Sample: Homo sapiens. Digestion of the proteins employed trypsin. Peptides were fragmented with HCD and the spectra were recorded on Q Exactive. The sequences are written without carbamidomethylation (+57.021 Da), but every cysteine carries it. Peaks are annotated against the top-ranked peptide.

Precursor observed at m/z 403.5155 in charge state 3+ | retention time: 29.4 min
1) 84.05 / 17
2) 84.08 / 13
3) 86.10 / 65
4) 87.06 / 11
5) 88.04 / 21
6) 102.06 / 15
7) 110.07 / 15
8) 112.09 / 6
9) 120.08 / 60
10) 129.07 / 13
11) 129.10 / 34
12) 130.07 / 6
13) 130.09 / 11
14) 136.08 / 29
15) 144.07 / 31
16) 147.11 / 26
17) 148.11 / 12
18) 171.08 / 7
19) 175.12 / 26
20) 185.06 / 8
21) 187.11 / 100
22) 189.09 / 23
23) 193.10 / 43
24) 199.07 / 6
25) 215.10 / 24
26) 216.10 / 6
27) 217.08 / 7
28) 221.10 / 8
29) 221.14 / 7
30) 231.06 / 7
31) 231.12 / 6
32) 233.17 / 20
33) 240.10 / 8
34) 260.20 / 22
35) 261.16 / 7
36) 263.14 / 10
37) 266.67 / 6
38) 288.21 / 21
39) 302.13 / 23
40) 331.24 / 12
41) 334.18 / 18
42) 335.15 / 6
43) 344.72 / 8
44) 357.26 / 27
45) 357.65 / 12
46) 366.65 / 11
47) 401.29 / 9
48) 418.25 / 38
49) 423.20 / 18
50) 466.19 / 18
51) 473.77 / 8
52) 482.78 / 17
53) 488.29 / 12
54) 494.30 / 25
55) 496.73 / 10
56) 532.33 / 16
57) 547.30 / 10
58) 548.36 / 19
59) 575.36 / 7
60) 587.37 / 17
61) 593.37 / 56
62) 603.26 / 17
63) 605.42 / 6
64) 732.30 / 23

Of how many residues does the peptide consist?
The peptide is 9 residues long.

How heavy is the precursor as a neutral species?
1207.525 Da, the result of (m/z minus 1.00728) times 3.

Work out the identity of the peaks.
ion	m/z
imm(E-H2O)	84.05
imm(L/I)	86.10
a1	88.04
imm(E)	102.06
imm(H)	110.07
imm(R-NH3)	112.09
imm(F)	120.08
y1	175.12
a2	189.09
b2-H2O	199.07
b2	217.08
y4++	302.13
y2	335.15
y5-H2O++	357.65
y5++	366.65
y6++	423.20
y3	466.19
y7++	496.73
y4	603.26
y5	732.30

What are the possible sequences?
DTFLEHMCR [99%]

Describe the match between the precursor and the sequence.
The computed m/z is 403.5111; the error is therefore +11.0 ppm.

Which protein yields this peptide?
Pyruvate kinase PKM (PKM, P14618), residues 24 to 32.

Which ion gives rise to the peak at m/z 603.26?
m/z 603.26 is labelled y4, which refers to the last 4 residues (HMCR), charge 1+.

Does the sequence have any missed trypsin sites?
The peptide contains none.